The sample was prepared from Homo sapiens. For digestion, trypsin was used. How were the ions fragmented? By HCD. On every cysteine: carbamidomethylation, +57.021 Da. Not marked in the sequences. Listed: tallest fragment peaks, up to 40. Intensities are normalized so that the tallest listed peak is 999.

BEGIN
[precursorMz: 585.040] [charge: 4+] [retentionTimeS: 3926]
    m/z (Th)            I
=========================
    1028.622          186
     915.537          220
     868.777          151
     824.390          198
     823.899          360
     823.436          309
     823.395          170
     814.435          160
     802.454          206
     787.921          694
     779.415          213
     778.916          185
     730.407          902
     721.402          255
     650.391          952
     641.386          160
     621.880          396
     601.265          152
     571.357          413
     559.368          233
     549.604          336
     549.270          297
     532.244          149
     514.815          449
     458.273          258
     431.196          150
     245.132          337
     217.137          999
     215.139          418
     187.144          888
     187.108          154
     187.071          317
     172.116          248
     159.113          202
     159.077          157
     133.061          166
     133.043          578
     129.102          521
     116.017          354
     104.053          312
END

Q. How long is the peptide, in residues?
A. Residues: 20.

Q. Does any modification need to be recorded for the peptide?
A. No modification to report.

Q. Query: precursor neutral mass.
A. M = (m/z − 1.00728) × 4 = 2336.131 Da.

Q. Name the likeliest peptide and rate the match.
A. MLGETCADCGTILLQDKQRK (prob. 0.99)

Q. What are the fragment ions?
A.
m/z 104.053: imm. M
m/z 129.102: y1-H2O
m/z 133.043: imm. C(cam)
m/z 159.077: internal-GT
m/z 187.071: internal-GE
m/z 187.144: internal-TI-CO
m/z 215.139: internal-TI
m/z 217.137: a2
m/z 245.132: b2
m/z 431.196: b4
m/z 458.273: y7²⁺
m/z 514.815: y8²⁺
m/z 532.244: b5
m/z 559.368: y4
m/z 571.357: y9²⁺
m/z 621.880: y10²⁺
m/z 641.386: y11-H2O²⁺
m/z 650.391: y11²⁺
m/z 721.402: y12-H2O²⁺
m/z 730.407: y12²⁺
m/z 778.916: y13-H2O²⁺
m/z 779.415: y13-H2O²⁺ isotope
m/z 787.921: y13²⁺
m/z 802.454: y6
m/z 814.435: y14-H2O²⁺
m/z 823.436: y14²⁺
m/z 915.537: y7
m/z 1028.622: y8

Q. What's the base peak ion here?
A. m/z 217.137: a2, the first 2 residues (ML), charge 1+, minus CO.

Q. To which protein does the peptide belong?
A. Protein ZNRD2 (ZNRD2, O60232), residues 48 to 67.

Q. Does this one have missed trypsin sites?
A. 2, C-terminal to K17 and R19.